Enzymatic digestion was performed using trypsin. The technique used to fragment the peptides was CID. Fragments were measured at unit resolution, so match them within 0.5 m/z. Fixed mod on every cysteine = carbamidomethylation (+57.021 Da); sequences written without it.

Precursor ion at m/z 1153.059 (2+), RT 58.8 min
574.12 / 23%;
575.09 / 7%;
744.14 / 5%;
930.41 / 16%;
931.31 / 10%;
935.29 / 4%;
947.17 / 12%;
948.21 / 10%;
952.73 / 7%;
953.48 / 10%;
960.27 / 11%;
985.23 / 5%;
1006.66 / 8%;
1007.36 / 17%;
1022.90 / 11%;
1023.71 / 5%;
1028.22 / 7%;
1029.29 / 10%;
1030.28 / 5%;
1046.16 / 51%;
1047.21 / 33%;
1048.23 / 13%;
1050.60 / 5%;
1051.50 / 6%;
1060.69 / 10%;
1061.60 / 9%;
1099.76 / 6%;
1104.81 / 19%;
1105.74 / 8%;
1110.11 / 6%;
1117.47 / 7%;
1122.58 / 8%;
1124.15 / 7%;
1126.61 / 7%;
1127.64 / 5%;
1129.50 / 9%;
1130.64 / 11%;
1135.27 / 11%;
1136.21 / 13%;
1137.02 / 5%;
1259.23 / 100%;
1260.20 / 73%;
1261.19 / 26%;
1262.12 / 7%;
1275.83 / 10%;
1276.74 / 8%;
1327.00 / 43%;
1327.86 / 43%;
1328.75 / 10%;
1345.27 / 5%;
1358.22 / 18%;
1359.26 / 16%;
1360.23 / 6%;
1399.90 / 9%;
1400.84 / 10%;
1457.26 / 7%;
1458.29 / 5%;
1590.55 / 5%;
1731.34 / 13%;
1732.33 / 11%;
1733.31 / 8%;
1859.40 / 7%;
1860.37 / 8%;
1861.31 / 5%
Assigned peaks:
y5+: 574.12
y7+: 744.14
y9+: 960.27
y12+: 1259.23
y13+: 1358.22
y14+: 1457.26
y18+: 1859.40
y18++: 930.41
y20++: 1022.90
b9+: 947.17
b10+: 1046.16
b13+: 1345.27
b17+: 1731.34
y19-H2O++: 985.23
b10-H2O+: 1028.22
b10-NH3+: 1029.29
a16+: 1590.55
y5+ isotope: 575.09
b10-NH3+ isotope: 1030.28
b10+ isotope: 1047.21
y12+ isotope: 1260.20
y13+ isotope: 1359.26
y14+ isotope: 1458.29
b17+ isotope: 1732.33
y18+ isotope: 1860.37
ID: LFGQPSSMVVPSDSEGLPSDQK, probability 0.75